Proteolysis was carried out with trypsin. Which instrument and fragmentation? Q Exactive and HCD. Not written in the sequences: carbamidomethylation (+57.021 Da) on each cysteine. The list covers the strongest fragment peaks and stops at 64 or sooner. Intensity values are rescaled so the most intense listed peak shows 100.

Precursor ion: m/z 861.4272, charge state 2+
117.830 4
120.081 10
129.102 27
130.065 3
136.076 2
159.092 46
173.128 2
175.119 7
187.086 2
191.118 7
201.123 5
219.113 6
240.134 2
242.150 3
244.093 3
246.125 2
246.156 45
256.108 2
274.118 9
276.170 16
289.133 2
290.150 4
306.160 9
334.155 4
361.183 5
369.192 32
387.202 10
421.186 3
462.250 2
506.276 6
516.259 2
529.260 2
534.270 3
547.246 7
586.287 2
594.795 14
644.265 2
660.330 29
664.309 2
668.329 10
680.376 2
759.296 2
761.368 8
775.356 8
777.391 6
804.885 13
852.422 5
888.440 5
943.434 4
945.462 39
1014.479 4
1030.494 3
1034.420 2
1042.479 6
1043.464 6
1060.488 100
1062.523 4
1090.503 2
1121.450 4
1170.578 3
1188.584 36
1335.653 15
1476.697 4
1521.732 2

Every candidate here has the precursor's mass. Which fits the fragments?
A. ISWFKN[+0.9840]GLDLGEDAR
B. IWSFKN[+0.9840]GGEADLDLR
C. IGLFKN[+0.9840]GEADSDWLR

A, sequence ISWFKN[+0.9840]GLDLGEDAR.

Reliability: 99%
Fragment matches:
- 175.12: y_1
- 246.16: y_2
- 361.18: y_3
- 547.25: y_5
- 660.33: y_6
- 775.36: y_7
- 888.44: y_8
- 945.46: y_9
- 1060.49: y_10
- 1188.58: y_11
- 594.80: y_11^2+
- 1335.65: y_12
- 668.33: y_12^2+
- 1521.73: y_13
- 761.37: y_13^2+
- 804.89: y_14^2+
- 201.12: b_2
- 387.20: b_3
- 534.27: b_4
- 777.39: b_6
- 1062.52: b_9
- 1476.70: b_13
- 1042.48: y_10-H2O
- 1043.46: y_10-NH3
- 1170.58: y_11-H2O
- 586.29: y_11-NH3^2+
- 369.19: b_3-H2O
- 516.26: b_4-H2O
- 173.13: a_2
- 506.28: a_4
- 852.42: precursor-H2O^2+
- 246.13: internal SW-CO
- 256.11: internal SW-H2O
- 274.12: internal SW
- 276.17: internal FK
- 306.16: internal WF-CO
- 334.16: internal WF
- 421.19: internal SWF
- 462.25: internal WFK
- 120.08: imm(F)
- 159.09: imm(W)